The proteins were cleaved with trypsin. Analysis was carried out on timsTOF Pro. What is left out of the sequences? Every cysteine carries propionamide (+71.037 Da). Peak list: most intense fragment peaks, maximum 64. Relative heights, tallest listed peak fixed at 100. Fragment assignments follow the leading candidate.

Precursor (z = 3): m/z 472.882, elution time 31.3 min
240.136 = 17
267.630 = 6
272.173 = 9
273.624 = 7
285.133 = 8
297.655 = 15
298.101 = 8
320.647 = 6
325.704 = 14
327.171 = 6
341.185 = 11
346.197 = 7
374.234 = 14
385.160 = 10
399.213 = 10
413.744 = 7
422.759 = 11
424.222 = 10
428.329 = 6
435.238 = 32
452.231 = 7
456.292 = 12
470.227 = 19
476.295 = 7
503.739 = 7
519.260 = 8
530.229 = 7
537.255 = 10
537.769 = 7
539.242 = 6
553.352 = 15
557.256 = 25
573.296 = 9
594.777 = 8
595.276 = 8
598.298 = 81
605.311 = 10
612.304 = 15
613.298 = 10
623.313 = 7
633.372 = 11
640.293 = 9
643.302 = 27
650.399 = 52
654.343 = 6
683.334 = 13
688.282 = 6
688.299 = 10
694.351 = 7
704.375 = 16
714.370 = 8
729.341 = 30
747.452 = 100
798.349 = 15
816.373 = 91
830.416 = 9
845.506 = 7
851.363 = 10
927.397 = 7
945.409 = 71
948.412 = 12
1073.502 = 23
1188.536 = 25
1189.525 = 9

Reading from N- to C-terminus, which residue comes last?
Arginine [R].

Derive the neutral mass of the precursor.
In daltons, 1415.624, from (m/z − 1.00728) × 3.

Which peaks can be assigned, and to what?
y2: 272.173
y3: 435.238
y4: 598.298
y5: 729.341
y6: 816.373
y7: 945.409
y8: 1073.502
y8^2: 537.255
y9: 1188.536
y9^2: 594.777
y10^2: 643.302
b6: 688.299
y6-H2O: 798.349
y7-H2O: 927.397
internal PDK: 341.185
internal PDKE: 470.227
internal PDKES: 557.256
y9^2+i: 595.276

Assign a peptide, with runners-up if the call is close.
MPDKESMYYPR, 99%

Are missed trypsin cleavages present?
Missed after K4; count 1.